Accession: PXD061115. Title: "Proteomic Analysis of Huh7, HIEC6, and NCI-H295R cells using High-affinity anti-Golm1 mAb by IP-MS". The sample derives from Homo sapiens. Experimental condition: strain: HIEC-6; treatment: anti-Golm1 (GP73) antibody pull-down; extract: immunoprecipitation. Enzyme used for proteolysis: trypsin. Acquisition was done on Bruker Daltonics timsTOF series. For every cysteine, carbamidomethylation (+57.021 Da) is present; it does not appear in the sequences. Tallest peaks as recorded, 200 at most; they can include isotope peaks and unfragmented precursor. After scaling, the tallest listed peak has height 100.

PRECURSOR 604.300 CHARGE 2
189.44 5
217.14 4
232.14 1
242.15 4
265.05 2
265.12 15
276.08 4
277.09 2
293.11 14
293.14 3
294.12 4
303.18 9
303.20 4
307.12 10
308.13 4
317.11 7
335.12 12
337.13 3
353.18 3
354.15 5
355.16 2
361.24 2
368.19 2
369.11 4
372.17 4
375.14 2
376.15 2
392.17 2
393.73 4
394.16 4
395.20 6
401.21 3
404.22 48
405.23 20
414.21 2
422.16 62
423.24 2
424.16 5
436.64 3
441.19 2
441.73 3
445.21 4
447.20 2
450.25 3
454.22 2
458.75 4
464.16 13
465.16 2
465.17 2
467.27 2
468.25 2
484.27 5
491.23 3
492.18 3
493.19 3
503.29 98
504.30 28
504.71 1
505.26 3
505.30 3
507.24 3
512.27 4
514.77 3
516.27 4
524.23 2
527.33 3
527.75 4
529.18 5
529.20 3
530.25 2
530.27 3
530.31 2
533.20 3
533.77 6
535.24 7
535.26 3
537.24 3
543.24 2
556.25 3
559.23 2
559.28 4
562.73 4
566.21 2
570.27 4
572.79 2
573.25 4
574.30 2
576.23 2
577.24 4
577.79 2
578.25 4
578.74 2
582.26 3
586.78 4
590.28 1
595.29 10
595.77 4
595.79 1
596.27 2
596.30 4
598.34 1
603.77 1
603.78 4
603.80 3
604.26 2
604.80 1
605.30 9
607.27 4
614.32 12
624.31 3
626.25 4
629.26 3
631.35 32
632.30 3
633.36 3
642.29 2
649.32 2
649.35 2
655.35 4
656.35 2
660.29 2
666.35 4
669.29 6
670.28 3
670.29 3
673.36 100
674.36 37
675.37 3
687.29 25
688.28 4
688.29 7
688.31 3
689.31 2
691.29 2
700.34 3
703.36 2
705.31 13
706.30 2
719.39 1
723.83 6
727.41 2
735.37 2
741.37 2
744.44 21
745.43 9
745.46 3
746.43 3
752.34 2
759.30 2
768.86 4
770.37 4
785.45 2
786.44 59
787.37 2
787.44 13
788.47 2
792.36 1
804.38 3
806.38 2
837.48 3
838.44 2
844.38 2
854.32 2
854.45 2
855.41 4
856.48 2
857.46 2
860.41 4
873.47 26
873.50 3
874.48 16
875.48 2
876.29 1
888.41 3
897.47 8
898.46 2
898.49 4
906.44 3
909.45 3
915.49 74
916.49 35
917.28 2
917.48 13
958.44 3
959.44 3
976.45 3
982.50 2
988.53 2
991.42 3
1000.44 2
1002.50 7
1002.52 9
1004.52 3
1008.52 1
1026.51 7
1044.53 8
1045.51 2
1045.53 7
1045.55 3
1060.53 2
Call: not identified
Precursor neutral mass: 1206.585 Da